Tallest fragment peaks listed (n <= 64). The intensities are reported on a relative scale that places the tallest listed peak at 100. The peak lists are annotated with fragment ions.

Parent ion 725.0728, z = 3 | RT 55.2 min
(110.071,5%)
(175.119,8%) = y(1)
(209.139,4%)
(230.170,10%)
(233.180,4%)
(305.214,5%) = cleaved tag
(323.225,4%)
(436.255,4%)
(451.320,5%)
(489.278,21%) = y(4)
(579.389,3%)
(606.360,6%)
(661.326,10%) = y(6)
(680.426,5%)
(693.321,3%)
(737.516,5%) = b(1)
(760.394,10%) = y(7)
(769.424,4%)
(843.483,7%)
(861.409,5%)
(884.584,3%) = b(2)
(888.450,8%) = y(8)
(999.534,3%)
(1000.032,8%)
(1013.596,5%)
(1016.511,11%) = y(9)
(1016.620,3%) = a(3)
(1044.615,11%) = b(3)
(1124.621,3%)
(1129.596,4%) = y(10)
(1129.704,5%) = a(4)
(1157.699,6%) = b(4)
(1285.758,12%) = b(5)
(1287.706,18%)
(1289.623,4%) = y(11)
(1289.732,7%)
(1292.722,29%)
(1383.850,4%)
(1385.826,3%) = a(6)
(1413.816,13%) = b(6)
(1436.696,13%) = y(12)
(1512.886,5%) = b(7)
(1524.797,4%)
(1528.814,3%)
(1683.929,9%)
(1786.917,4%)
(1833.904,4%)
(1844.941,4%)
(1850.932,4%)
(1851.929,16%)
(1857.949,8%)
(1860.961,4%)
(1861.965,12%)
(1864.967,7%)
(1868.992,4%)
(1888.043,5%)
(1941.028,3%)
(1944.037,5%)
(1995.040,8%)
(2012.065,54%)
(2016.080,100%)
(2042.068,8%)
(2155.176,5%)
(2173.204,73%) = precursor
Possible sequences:
1. [+304.2071]-K[+304.2071]FC[+57.0215]IQQVGDVTNR: very strong, 99%
Mods: a TMTpro tag on the N-terminus, a TMTpro tag on K1 and carbamidomethylation on C3; Molecular formula: C82[13C]14H159N23[15N]4O27S; Monoisotopic mass: 2172.1971 Da; Precursor error: -0.2 ppm; Matched intensity: 36%; Cleavages seen: 9 of 12; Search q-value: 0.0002
Apparently also in the isolation window: [+304.2071]-MGIYTGAK[+304.2071], 2+, precursor 724.92. Ions: 451.320 (y(1)), 606.360 (b(3)), 680.426 (y(4)), 769.424 (b(4)), 843.483 (y(5)), 1013.596 (y(7))

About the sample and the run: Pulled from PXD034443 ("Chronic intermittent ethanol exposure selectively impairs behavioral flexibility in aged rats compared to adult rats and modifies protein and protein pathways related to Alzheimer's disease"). Taxonomy: Rattus norvegicus. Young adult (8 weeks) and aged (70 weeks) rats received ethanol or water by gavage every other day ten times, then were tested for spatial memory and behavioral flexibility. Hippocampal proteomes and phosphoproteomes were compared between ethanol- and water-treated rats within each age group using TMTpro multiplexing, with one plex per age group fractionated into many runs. The sample: material: hippocampus; time: young adult (8 weeks old at start); tmt mix: ethanol gavage and water gavage rats; fraction: 16. Proteins were digested with trypsin. Spectra from Q Exactive HF.